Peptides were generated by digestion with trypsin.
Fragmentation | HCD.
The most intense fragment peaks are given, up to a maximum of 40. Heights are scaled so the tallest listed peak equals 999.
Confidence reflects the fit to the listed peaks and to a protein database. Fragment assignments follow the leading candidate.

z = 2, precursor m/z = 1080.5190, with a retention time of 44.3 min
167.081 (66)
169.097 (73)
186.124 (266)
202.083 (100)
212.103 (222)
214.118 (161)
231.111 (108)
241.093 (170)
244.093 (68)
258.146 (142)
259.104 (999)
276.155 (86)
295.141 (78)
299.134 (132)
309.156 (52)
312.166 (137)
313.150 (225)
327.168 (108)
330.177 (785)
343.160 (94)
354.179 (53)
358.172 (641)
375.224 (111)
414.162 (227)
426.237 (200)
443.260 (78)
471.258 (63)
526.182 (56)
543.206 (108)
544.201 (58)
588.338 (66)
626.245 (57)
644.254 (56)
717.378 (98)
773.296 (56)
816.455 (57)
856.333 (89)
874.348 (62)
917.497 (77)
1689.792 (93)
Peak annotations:
276.155	y2+ +EK
375.224	y3+ +V
588.338	y5+ +NV
717.378	y6+ +E
816.455	y7+ +V
917.497	y8+ +T
1689.792	y15+
259.104	b3+ +GSN
358.172	b4+ +V
471.258	b5+ +I
258.146	y2-H2O+
241.093	b3-H2O+
231.111	a3+
330.177	a4+
443.260	a5+
186.124	int(NV-CO)
202.083	int(SN)
212.103	int(PN)
214.118	int(NV)
244.093	int(EN)
299.134	int(PNS)
343.160	int(VEN)
414.162	int(PNSD)
543.206	int(PNSDE)
644.254	int(PNSDET)
Likeliest peptide: GSNVIPNSDETETVENVVEK, probable, 90%
Chemical formula: C89H146N24O38; Precursor error: +0.2 ppm; Share of listed intensity explained: 79%; Backbone bonds with an ion: 9 of 19; Order not shown by the fragments: G1-N3, P6-E12, N16-V17, E19-K20